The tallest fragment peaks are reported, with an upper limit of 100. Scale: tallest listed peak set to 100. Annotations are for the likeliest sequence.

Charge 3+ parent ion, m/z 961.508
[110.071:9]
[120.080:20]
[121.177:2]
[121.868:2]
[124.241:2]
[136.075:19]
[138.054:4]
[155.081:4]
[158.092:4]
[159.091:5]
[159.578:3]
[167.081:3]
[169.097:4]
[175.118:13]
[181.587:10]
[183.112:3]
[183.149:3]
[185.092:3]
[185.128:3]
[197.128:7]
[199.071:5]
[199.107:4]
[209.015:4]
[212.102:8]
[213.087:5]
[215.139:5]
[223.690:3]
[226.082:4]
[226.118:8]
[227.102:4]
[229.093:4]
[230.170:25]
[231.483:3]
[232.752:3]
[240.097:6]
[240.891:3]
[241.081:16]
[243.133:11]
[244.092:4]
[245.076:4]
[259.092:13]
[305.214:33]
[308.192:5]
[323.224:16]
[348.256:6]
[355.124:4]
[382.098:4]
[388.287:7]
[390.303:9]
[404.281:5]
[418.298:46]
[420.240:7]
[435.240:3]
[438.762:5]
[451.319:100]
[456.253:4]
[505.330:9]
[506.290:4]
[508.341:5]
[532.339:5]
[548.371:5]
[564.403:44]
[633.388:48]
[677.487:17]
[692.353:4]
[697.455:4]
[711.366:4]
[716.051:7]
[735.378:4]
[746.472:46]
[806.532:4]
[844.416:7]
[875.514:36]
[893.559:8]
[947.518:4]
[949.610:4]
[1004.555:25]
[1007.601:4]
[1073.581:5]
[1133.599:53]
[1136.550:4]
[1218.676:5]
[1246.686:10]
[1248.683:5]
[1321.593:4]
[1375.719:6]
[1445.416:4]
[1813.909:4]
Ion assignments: 215.14 is LE-CO internal | 229.09 is NN internal | 241.08 is EE-H2O internal | 243.13 is LE internal | 259.09 is EE internal | 305.21 is cleaved tag | 390.30 is a1 | 418.30 is b1 | 451.32 is y1 | 505.33 is b2 | 564.40 is y2 | 633.39 is b3 | 677.49 is y3 | 746.47 is b4 | 806.53 is y4 | 875.51 is b5 | 893.56 is y5 | 1004.56 is b6 | 1007.60 is y6 | 1133.60 is b7 | 1246.69 is b8 | 1375.72 is b9
Top hit: [+304.2071]-LSQLEEELEEEQNNSELLK[+304.2071]
Posterior probability: 99%
Mods: a TMTpro tag on the N-terminus and a TMTpro tag on K19
Monoisotopic mass: 2881.5054 Da
Explained intensity: 59%
Backbone bonds with an ion: 15 of 18
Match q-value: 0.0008

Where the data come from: The sample analysed here came from Mus musculus. Conditions of this sample: material: chondrocytes; extract: total protein (unenriched); fraction: 02. Protease: trypsin. The instrument used was Orbitrap Fusion Lumos.